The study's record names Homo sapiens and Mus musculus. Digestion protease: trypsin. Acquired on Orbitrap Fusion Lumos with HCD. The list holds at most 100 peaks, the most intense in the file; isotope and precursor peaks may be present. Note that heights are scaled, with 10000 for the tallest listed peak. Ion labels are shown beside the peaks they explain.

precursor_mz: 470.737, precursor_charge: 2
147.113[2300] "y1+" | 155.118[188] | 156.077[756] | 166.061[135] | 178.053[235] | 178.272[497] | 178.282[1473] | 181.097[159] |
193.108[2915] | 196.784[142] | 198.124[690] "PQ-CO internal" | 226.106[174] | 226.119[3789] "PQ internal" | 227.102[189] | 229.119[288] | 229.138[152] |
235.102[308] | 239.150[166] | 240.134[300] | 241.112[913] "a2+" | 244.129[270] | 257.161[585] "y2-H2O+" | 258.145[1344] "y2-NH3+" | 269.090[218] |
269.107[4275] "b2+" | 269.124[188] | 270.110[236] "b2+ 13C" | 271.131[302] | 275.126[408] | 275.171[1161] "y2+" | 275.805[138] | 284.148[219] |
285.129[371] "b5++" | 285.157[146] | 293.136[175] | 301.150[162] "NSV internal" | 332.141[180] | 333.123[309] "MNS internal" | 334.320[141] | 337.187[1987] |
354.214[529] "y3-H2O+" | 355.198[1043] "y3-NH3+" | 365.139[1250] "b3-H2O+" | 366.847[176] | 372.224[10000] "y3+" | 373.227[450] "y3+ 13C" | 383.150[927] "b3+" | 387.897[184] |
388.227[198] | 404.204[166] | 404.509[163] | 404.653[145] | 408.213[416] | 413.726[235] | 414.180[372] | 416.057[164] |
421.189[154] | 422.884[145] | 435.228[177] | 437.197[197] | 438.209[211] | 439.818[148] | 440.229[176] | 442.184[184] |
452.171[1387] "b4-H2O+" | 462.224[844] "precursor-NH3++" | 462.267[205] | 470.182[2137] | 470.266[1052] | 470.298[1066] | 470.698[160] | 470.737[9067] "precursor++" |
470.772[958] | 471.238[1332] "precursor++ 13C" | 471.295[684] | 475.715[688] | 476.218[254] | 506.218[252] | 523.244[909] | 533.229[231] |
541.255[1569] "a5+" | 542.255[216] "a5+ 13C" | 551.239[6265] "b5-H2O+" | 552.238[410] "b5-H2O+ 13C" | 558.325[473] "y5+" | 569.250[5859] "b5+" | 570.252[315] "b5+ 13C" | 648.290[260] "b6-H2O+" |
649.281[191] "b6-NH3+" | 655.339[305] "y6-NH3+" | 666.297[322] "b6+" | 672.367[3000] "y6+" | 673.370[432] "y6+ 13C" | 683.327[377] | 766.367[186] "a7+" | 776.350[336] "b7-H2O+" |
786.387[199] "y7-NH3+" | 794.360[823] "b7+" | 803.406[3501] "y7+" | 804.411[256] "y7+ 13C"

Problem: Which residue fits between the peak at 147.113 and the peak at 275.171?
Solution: Gap of 128.058 observed, consistent with residue mass 128.059 for glutamine (Q).

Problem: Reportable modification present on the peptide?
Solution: No reportable modification.

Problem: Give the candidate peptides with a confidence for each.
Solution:
1) HMNSVPQK | near certain

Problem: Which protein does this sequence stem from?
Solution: Nuclear pore complex protein Nup107 (NUP107, P57740, Homo sapiens), residues 766 to 773.

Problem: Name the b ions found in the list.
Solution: b2, b3, b5, b6 and b7.